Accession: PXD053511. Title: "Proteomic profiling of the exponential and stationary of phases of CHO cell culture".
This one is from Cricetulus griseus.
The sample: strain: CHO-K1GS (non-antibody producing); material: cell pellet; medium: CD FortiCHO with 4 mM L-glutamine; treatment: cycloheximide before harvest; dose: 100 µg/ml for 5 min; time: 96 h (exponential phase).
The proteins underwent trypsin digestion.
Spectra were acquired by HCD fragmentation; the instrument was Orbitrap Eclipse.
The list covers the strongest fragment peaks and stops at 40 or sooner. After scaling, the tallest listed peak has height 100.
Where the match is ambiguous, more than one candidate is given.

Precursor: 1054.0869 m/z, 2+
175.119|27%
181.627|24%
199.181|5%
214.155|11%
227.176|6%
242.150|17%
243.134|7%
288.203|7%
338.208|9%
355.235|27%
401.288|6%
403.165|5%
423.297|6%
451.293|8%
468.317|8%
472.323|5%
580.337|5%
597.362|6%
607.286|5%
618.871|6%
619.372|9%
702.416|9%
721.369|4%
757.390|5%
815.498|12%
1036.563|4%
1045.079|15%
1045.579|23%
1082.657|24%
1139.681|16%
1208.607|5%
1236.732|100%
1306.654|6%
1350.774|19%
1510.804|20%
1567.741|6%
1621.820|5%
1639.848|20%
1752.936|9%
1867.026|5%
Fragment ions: 175.12 is y1 +R, 288.20 is y2 +L, 401.29 is y3 +L, 472.32 is y4 +A, 702.42 is y6 +TE, 815.50 is y7 +L, 1082.66 is y10 +PGI, 1139.68 is y11 +G, 1236.73 is y12 +P, 618.87 is y12²⁺, 1350.77 is y13 +N, 1510.80 is y14 +C[+57.0215], 1639.85 is y15 +E, 1752.94 is y16 +L, 242.15 is b2 +QL, 355.24 is b3 +L, 468.32 is b4 +L, 597.36 is b5 +E, 757.39 is b6 +C[+57.0215], 338.21 is b3-NH3, 451.29 is b4-NH3, 580.34 is b5-NH3, 214.16 is a2, 1045.08 is prec-H2O²⁺, 1045.58 is prec-NH3²⁺, 199.18 is int. LL-CO, 227.18 is int. LL, 243.13 is int. LE, 403.17 is int. LEC[+57.0215], 619.37 is y12²⁺ isotope
Shortlist:
* QLLLEC[+57.0215]NPGPGILTEALLR (0.99)
Modifications: carbamidomethylation on C6 | Calculated monoisotopic mass: 2106.1507 Da | Precursor mass error: +4.0 ppm | Order not shown by the fragments: Q1-L2, P10-I12, T14-E15